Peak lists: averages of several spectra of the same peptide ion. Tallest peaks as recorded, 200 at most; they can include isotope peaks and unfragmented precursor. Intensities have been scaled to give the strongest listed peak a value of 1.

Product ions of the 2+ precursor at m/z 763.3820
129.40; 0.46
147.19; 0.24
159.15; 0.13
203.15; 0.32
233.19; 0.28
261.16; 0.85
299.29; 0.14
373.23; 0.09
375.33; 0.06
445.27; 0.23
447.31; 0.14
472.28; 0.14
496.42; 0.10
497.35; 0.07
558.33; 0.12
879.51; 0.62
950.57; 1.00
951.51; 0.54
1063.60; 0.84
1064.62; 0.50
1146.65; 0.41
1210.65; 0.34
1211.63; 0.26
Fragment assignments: 147.19 [y1], 203.15 [b2], 261.16 [y2], 299.29 [b3-NH3], 445.27 [b4-H2O], 558.33 [b5-H2O], 879.51 [y7], 950.57 [y8], 951.51 [y8 isotope], 1063.60 [y9], 1064.62 [y9 isotope], 1210.65 [y10], 1211.63 [y10 isotope]
Possible peptides:
* TTIM[Oxidation]LADLQDFNK - confident, 99%
Mods: oxidation on M4
Molecular formula: C66H108N16O23S
Cleavages seen: 7 of 12

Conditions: Biological source: Zea mays. Dissociation method: HCD. Fragment masses are of low resolution, good to about 0.5 m/z.